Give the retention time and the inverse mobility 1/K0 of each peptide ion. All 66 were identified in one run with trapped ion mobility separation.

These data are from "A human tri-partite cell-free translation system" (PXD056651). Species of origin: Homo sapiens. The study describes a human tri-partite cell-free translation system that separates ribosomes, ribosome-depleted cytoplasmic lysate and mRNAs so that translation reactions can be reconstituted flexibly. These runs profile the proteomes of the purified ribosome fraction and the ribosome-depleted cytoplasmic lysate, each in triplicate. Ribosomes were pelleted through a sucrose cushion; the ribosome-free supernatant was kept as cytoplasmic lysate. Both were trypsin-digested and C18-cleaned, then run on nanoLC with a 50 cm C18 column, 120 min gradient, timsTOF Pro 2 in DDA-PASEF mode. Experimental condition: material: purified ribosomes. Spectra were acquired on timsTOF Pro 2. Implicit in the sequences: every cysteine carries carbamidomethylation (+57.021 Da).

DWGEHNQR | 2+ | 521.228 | 10.6 min | 0.855
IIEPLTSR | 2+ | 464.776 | 43.2 min | 0.809
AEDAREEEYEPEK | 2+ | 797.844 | 16.9 min | 1.016
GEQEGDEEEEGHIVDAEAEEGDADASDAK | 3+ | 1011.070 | 40.9 min | 1.016
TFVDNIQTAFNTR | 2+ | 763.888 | 77.4 min | 1.009
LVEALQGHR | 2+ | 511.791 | 22.8 min | 0.862
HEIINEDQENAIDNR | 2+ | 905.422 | 33.2 min | 1.064
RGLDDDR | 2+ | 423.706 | 8.9 min | 0.750
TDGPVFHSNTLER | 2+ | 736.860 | 36.0 min | 0.989
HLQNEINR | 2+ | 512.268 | 11.7 min | 0.831
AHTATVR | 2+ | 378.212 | 4.6 min | 0.726
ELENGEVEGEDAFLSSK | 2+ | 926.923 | 62.5 min | 1.099
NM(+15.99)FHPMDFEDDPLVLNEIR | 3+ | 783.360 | 92.9 min | 0.894
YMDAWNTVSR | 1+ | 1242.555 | 52.3 min | 1.542
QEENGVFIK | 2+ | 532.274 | 35.6 min | 0.873
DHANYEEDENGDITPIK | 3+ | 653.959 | 41.8 min | 0.909
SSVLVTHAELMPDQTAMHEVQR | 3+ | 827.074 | 61.0 min | 1.062
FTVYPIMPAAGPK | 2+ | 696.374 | 80.9 min | 0.956
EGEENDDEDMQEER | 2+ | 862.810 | 15.9 min | 1.011
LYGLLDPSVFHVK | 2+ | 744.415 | 89.8 min | 1.016
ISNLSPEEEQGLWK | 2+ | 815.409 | 64.7 min | 1.034
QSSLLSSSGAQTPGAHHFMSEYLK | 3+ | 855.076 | 62.7 min | 0.976
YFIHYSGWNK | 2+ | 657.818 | 53.7 min | 0.937
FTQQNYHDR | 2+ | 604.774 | 10.3 min | 0.918
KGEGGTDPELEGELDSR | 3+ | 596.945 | 37.4 min | 0.781
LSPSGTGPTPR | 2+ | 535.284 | 20.7 min | 0.852
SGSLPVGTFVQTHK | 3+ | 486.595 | 53.4 min | 0.718
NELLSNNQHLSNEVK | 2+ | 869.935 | 36.6 min | 1.095
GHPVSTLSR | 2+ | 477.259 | 11.4 min | 0.819
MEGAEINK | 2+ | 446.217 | 16.2 min | 0.784
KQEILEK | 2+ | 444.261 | 11.4 min | 0.786
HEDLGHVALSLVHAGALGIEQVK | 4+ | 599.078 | 91.7 min | 0.880
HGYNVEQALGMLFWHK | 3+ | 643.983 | 97.1 min | 0.900
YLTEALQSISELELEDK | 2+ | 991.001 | 99.6 min | 1.180
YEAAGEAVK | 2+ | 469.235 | 16.1 min | 0.810
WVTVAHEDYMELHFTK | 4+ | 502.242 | 69.9 min | 0.810
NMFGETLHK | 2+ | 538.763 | 34.6 min | 0.873
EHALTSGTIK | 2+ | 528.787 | 16.7 min | 0.855
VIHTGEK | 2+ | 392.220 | 7.2 min | 0.742
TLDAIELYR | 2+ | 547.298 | 66.9 min | 0.890
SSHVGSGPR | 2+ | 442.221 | 6.7 min | 0.747
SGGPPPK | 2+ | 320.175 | 6.4 min | 0.649
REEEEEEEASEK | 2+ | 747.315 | 9.0 min | 0.960
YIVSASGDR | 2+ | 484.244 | 23.9 min | 0.805
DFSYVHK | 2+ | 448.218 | 25.0 min | 0.768
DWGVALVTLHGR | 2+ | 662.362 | 77.2 min | 0.998
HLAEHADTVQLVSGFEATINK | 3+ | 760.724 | 72.6 min | 1.019
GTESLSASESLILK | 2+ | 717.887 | 69.1 min | 1.063
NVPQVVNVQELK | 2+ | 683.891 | 63.7 min | 0.981
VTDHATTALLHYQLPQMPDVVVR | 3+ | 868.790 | 86.3 min | 1.000
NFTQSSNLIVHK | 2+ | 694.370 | 39.4 min | 0.987
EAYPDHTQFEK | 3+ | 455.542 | 24.9 min | 0.760
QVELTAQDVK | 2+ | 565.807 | 35.3 min | 0.891
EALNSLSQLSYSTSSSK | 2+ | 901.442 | 61.8 min | 1.101
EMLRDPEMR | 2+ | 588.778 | 29.2 min | 0.875
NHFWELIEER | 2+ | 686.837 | 71.8 min | 0.973
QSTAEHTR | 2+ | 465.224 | 0.1 min | 0.774
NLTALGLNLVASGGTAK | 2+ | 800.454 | 86.8 min | 1.130
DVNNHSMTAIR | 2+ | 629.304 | 23.2 min | 0.919
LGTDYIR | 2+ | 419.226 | 35.1 min | 0.769
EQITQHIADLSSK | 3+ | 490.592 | 44.1 min | 0.825
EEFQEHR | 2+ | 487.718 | 10.0 min | 0.795
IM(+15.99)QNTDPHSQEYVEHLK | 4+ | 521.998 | 30.3 min | 0.793
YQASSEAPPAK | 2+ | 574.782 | 15.1 min | 0.858
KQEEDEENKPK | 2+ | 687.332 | 3.7 min | 0.961
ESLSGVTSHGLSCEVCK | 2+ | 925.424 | 38.7 min | 1.152